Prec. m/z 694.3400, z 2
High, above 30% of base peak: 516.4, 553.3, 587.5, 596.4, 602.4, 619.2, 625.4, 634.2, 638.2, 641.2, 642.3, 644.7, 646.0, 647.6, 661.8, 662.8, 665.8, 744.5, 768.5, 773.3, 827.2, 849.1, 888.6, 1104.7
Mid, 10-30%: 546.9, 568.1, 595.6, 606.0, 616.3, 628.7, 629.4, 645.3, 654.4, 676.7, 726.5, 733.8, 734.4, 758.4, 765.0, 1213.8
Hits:
- LAVSDEEKPEDR [99%]
Modifications: none; Elemental formula: C57H94N16O24; Theoretical neutral mass: 1386.6627 Da; Explained intensity: 24%; Bonds covered: 7 of 11; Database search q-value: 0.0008; Organism: Haloferax volcanii; Observed mass: 1386.665 Da; Residues the ladder does not order: S4-E6, P9-D11
What each peak is: {"y4": 516.4, "y10^2+": 602.4, "y11^2+": 638.2, "b7-18": 726.5, "b7": 744.5, "y6": 773.3, "y9": 1104.7, "b11": 1213.8}

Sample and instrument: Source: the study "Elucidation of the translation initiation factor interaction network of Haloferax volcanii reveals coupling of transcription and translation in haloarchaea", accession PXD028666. Biological source: Haloferax volcanii. Nickel-chelating Sepharose affinity eluates dialyzed, trypsin digested, C18 desalted; nanoLC on 50 cm C18 column, Orbitrap Velos Pro, data-dependent CID or HCD MS/MS; Proteome Discoverer SEQUEST search. Recorded for this sample: material: cytoplasmic extract, nickel affinity eluate; extract: His6-tag co-affinity isolation, tryptic digest. Enzyme used for proteolysis: trypsin. Acquisition details: instrument LTQ Orbitrap Velos, fragmentation CID. Fragment tolerance: 0.5 m/z.